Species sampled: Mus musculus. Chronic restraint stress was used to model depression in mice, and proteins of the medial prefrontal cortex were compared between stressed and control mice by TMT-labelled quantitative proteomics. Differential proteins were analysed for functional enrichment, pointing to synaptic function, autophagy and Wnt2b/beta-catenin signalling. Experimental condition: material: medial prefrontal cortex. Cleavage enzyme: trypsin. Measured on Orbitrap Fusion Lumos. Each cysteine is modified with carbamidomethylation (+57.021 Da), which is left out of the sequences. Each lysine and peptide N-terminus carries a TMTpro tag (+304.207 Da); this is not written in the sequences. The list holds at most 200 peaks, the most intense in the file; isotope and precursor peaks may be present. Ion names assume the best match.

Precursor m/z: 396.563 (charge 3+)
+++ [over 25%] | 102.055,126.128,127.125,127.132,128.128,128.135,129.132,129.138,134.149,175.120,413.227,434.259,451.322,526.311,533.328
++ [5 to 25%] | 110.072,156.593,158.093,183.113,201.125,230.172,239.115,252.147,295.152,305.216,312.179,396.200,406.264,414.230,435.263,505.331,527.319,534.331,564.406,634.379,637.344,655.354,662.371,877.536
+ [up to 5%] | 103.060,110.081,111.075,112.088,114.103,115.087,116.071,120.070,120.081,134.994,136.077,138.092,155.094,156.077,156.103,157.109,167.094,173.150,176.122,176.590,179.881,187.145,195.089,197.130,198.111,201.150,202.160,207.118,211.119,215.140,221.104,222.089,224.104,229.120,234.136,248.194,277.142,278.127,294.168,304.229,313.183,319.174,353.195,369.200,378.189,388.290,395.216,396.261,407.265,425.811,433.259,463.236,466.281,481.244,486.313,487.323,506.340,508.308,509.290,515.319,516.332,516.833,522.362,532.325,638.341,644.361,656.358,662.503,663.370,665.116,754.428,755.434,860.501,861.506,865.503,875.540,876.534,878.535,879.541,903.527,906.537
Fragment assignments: 102.055 is E immonium, 103.060 is E immonium M+1, 110.072 is H immonium, 111.075 is H immonium M+1, 112.088 is R-NH3 immonium, 126.128 is reporter, 127.125 is reporter, 127.132 is reporter, 128.128 is reporter, 128.135 is reporter, 129.132 is reporter, 129.138 is reporter, 134.149 is reporter, 156.593 is y2++, 157.109 is y1-H2O, 158.093 is y1-NH3, 175.120 is y1, 176.122 is y1 M+1, 187.145 is int(LT-CO), 197.130 is int(LT-H2O), 198.111 is y3-H2O++, 201.125 is int(VE-CO), 207.118 is y3++, 211.119 is int(TH-CO), 215.140 is int(LT), 221.104 is int(TH-H2O), 229.120 is int(VE), 239.115 is int(TH), 252.147 is y6+++, 294.168 is y2-H2O, 295.152 is y2-NH3, 305.216 is tag ion, 312.179 is y2, 313.183 is y2 M+1, 319.174 is y5-H2O++, 369.200 is y6-NH3++, 395.216 is y3-H2O, 406.264 is a1, 407.265 is a1 M+1, 413.227 is y3, 414.230 is y3 M+1, 434.259 is b1, 435.263 is b1 M+1, 481.244 is int(ELTH), 505.331 is a2, 509.290 is y4-NH3, 515.319 is b2-H2O, 526.311 is y4, 527.319 is y4 M+1, 533.328 is b2, 534.331 is b2 M+1, 634.379 is a3, 637.344 is y5-H2O, 638.341 is y5-H2O M+1, 644.361 is b3-H2O, 655.354 is y5, 656.358 is y5 M+1, 662.371 is b3, 663.370 is b3 M+1, 754.428 is y6, 755.434 is y6 M+1
Suggested sequence: EVELTHR
How sure: 99%
Elemental formula: C45[13C]7H87N13[15N]2O16
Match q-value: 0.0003
Precursor neutral mass: 1186.667 Da
Order not shown by the fragments: none